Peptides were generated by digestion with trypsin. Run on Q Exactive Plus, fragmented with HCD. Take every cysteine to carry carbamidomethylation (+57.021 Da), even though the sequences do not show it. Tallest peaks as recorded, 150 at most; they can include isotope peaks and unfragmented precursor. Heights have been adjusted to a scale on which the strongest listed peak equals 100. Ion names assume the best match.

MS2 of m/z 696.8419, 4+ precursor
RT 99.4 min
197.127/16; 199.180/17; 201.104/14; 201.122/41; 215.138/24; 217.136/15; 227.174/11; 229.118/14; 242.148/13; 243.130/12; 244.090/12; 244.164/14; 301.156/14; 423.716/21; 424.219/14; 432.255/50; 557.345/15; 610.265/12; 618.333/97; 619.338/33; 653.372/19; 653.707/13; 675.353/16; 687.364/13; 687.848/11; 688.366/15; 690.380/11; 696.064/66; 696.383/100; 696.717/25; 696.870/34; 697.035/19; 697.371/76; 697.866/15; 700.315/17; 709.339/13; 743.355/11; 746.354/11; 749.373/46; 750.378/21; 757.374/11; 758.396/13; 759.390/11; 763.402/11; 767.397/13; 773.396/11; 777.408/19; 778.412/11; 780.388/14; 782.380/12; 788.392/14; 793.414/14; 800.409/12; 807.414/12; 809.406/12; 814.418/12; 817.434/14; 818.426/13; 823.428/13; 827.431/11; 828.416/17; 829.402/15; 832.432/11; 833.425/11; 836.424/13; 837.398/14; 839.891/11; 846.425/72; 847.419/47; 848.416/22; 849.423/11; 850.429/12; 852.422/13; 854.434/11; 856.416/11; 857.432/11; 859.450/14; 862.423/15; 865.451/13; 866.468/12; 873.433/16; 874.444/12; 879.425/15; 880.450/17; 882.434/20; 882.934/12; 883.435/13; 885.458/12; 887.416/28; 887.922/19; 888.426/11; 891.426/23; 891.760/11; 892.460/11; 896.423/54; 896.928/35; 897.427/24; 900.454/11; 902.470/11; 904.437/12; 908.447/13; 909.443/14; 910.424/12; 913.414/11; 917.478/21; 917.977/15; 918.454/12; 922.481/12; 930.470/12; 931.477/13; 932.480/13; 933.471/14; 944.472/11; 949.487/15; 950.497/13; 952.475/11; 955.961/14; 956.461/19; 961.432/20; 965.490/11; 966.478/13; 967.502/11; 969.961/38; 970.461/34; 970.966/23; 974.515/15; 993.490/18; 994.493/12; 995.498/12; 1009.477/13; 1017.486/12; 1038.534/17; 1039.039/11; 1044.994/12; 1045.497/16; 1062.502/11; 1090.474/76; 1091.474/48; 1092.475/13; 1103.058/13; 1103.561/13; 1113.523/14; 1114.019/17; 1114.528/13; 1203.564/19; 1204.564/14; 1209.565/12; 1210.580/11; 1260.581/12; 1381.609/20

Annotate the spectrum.
432.26 [y4], 618.33 [y5 +W], 749.37 [y6 +M], 846.43 [y7 +P], 423.72 [y7^2], 993.49 [y8 +F], 1209.57 [y10 +SE], 1381.61 [y12 +GD], 1009.48 [y18^2], 1044.99 [y19^2 +A], 1113.52 [y20^2 +H], 201.12 [b2 +IS], 767.40 [b8], 854.43 [b9 +S], 788.39 [b16^2], 896.42 [b18^2 +SE], 969.96 [b19^2 +F], 301.16 [y5-NH3^2], 828.42 [y7-H2O], 829.40 [y7-NH3], 836.42 [b9-H2O], 887.42 [b18-H2O^2], 424.22 [y7^2 M+1], 619.34 [y5 M+1], 750.38 [y6 M+1], 887.92 [b18-H2O^2 M+1], 888.43 [b18-H2O^2 M+2], 896.93 [b18^2 M+1], 897.43 [b18^2 M+2], 970.46 [b19^2 M+1], 970.97 [b19^2 M+2], 994.49 [y8 M+1], 995.50 [y8 M+2], 1045.50 [y19^2 M+1], 1114.02 [y20^2 M+1], 1114.53 [y20^2 M+2]

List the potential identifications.
ISTASVHASIIGEHGDSEFPMWSVAR, probability 99%

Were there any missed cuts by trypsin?
No, none.

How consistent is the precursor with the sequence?
Referenced to the computed m/z of 696.8407, the error is +1.7 ppm.